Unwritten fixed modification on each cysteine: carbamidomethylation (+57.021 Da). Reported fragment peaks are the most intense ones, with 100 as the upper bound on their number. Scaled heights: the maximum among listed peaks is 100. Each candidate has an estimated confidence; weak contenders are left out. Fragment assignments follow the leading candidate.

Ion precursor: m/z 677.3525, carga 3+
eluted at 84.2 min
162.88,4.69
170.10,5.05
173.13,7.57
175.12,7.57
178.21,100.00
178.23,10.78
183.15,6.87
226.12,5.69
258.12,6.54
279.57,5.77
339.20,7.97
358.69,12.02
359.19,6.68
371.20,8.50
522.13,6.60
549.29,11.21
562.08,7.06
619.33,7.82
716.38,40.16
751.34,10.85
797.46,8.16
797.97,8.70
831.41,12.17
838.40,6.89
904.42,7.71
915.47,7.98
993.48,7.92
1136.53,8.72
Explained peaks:
y(1) +R	175.12
y(5)	619.33
y(6) +P	716.38
y(6)++	358.69
y(7) +D	831.41
y(10) +SSM	1136.53
y(15)++	915.47
a(2)	173.13
Top hit: LSPLQK[+114.0429]LSSMDPAMLER - 0.90
Modifications: a diglycine remnant of ubiquitin on K6; Elemental formula: C86H148N24O28S2; Calculated mass: 2029.0336 Da; Precursor mass error: +1.0 ppm; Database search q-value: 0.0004; Organism: Homo sapiens; Measured neutral mass: 2029.036 Da

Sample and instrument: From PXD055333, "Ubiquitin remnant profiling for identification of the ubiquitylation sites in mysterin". Sample organism: Homo sapiens. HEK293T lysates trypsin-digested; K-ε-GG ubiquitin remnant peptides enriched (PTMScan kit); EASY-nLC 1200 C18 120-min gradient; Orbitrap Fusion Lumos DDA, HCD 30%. Sample details: strain: HEK293T; material: cells; genotype: mysterin RING finger mutant (H4014N) overexpression; extract: K-ε-GG ubiquitin remnant peptide enrichment. Digestion was done with trypsin. The mass spectrometer used was Orbitrap Fusion Lumos, with HCD as the fragmentation method.